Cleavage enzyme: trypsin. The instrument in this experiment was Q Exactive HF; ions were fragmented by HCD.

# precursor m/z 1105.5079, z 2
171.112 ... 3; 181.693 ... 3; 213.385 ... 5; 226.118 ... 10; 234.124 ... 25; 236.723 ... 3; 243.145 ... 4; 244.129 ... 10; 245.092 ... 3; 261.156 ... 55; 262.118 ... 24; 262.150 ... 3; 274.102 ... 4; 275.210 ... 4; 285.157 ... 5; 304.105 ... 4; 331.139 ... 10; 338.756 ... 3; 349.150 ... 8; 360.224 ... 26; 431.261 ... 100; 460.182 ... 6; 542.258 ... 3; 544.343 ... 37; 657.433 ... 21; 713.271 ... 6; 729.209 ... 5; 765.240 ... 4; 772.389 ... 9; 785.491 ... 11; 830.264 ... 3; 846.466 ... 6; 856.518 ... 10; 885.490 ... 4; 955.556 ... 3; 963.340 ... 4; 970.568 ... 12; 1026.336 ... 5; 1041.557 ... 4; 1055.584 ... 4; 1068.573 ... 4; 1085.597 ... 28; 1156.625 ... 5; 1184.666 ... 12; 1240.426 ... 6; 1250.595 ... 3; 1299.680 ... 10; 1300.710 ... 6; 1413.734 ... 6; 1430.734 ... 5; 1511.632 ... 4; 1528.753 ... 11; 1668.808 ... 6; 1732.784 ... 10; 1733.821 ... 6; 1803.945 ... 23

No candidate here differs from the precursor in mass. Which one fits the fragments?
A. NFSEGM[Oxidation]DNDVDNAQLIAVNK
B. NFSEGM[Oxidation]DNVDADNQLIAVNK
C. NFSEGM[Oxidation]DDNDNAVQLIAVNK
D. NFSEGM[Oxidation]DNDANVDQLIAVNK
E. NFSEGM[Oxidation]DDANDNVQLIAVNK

NFSEGM[Oxidation]DNDVDNAQLIAVNK, listed as A.

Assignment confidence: high
Assignments: 171.11 AV internal, 234.12 a2, 243.15 y2-18, 244.13 y2-17, 245.09 b2-17, 261.16 y2, 262.12 b2, 274.10 SEG internal, 285.16 AVN internal, 331.14 b3-18, 349.15 b3, 360.22 y3, 431.26 y4, 460.18 b4-18, 544.34 y5, 657.43 y6, 785.49 y7, 856.52 y8, 970.57 y9, 1026.34 b9, 1068.57 y10-17, 1085.60 y10, 1184.67 y11, 1240.43 b11, 1299.68 y12, 1413.73 y13, 1528.75 y14, 1668.81 y16-64, 1732.78 y16